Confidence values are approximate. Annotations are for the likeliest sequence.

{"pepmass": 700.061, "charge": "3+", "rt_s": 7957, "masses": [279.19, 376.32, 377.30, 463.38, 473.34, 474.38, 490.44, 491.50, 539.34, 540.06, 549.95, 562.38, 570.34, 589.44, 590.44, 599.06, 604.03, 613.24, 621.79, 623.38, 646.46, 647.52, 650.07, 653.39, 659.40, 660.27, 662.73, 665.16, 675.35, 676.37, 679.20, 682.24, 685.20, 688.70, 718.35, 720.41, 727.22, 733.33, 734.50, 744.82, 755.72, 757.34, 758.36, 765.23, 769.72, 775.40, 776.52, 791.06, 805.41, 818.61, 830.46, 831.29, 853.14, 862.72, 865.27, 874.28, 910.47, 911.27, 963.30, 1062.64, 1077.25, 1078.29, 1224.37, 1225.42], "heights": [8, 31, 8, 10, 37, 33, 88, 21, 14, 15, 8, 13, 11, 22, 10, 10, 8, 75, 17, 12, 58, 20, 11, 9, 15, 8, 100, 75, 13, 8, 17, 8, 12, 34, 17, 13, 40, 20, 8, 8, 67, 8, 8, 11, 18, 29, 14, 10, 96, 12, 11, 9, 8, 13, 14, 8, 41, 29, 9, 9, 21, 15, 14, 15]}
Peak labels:
376.32: y1
490.44: y2
589.44: y3
646.46: y4
775.40: y5
540.06: y8^2+
765.23: y12^2+
570.34: b4
733.33: b5
539.34: b9^2+
613.24: b10^2+
662.73: b11^2+
727.22: b12^2+
755.72: b13^2+
805.41: b14^2+
604.03: b10-18^2+
653.39: b11-18^2+
853.14: b15-18^2+
377.30: y1 13C
491.50: y2 13C
590.44: y3 13C
647.52: y4 13C
734.50: b5 13C
776.52: y5 13C
Ranking:
1) [TMT6plex]-LGAVYTEGGFVEGVNK[TMT6plex] (99%)
Modified residues: a TMT 6/10/11-plex tag on the N-terminus and a TMT 6/10/11-plex tag on K16 | Calculated mass: 2097.1512 Da | Explained intensity: 55% | Bonds covered: 10 of 15 | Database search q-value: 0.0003 | Protein's organism: Homo sapiens | Precursor neutral mass: 2097.161 Da | Order not shown by the fragments: L1-V4, T6-G8

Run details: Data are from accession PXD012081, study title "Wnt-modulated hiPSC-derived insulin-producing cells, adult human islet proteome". Taxon: Homo sapiens. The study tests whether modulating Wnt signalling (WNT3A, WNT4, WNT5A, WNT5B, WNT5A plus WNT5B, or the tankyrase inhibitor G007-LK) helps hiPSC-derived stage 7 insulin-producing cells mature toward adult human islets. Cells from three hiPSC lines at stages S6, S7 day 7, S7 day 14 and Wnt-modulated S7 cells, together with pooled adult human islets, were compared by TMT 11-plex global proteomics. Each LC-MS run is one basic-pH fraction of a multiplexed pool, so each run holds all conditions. Sample conditions: run type: fraction series; material: hiPSC-derived pancreatic endocrine cells and adult pancreatic islets (mixed in TMT pool); extract: basic pH reversed-phase peptide fraction. The protease used was trypsin. The instrument in this experiment was Orbitrap Fusion; ions were fragmented by CID. The fragment scans are low resolution (about ±0.5 m/z).